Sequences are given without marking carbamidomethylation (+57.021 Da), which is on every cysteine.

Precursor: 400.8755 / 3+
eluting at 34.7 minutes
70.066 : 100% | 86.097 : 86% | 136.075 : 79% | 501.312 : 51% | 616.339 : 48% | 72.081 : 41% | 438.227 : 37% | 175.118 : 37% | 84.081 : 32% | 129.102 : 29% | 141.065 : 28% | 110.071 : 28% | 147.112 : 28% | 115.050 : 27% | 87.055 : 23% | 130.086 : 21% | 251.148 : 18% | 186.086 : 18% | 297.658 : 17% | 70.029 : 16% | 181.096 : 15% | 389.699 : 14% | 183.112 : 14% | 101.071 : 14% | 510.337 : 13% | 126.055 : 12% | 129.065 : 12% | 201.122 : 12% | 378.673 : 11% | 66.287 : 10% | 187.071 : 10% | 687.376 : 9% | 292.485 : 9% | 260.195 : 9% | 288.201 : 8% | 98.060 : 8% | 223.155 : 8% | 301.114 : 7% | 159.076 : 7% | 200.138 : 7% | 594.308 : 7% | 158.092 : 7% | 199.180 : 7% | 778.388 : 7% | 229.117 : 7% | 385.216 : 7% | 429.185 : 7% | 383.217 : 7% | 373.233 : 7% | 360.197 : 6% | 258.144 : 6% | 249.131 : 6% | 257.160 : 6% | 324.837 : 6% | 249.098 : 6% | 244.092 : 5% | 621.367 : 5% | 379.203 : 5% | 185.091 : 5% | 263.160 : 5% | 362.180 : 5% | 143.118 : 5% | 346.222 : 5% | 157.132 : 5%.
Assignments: P immonium (70.066), L/I immonium (86.097), N immonium (87.055), H immonium (110.071), y1-NH3 (158.092), y1 (175.118), a2 (201.122), b2 (229.117), y4++ (249.131), y8+++ (292.485), y5++ (297.658), y9+++ (324.837), y3 (360.197), y7++ (389.699), y8++ (438.227), y5 (594.308), y7 (778.388)
Best match: LDPPPSPHANR (prob. 99%)
Calculated monoisotopic mass: 1199.6047 Da
Mass error: -0.0 ppm
Explained intensity: 37%
Source protein: Arf-GAP with GTPase, ANK repeat and PH domain-containing protein 1 (Agap1, Q8BXK8)
Residues: 516-526
Taxon: Mus musculus
Order not fixed by the main ion series: L1-D2, P5-S6, A9-N10

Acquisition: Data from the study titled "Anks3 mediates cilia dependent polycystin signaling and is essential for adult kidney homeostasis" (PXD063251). Material from Mus musculus was analysed. The protease used was trypsin. Instrument for these spectra: Q Exactive Plus.